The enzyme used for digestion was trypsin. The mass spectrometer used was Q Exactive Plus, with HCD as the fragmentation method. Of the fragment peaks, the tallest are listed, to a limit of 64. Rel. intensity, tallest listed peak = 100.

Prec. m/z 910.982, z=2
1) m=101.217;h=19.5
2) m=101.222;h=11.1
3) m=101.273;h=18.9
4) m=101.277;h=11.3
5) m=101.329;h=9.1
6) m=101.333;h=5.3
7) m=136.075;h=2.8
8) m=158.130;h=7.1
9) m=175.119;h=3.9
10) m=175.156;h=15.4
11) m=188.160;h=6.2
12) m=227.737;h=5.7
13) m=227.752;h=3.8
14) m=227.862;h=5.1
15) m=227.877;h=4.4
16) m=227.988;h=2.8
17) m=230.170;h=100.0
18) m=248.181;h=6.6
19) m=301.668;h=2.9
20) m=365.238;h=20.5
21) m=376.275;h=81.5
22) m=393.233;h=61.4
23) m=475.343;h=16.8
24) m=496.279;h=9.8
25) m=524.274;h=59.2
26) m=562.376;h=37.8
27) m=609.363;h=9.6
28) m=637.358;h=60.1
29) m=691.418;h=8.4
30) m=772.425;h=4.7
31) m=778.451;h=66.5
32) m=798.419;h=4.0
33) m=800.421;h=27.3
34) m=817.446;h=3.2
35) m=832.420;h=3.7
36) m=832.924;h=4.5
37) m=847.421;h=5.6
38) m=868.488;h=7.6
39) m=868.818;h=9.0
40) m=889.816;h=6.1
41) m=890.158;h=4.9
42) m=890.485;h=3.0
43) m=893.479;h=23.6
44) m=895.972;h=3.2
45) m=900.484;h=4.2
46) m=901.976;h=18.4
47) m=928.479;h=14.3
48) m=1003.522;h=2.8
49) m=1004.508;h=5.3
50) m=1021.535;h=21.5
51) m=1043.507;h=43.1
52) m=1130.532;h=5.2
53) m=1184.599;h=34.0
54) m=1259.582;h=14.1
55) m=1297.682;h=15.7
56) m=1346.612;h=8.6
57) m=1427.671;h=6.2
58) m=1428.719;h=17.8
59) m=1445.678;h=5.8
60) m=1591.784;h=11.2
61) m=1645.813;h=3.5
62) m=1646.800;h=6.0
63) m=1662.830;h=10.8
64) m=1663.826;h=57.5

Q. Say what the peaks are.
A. 376.275 y1 +K[TMT6plex] | 475.343 y2 +V | 562.376 y3 +S | 691.418 y4 +E | 778.451 y5 +S | 893.479 y6 +D | 1021.535 y7 +Q | 1184.599 y8 +Y | 1297.682 y9 +L | 1428.719 y10 +M | 393.233 b1 +[TMT6plex]-Y | 524.274 b2 +M | 637.358 b3 +L | 800.421 b4 +Y | 928.479 b5 +Q | 1043.507 b6 +D | 1130.532 b7 +S | 1259.582 b8 +E | 1346.612 b9 +S | 1445.678 b10 +V | 1003.522 y7-18 | 1004.508 y7-17 | 1427.671 b10-18 | 365.238 a1 | 496.279 a2 | 609.363 a3 | 772.425 a4 | 900.484 a5 | 901.976 precursor-18(2+) | 136.075 imm Y | 230.170 tag ion

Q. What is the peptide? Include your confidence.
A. [TMT6plex]-YMLYQDSESVK[TMT6plex]
Assignment confidence: confident

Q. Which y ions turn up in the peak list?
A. y1, y2, y3, y4, y5, y6, y7, y8, y9 and y10.

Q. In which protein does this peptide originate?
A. HAMP domain-containing protein (E8L03_12590, A0ABX6NGG2), residues 63 to 73; the same sequence is also encoded elsewhere (other genes: 1).

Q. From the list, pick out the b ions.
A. b1, b2, b3, b4, b5, b6, b7, b8, b9 and b10.

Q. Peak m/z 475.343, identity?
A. m/z 475.343 is assigned as y2, that is, the last 2 residues (VK), charge 1+.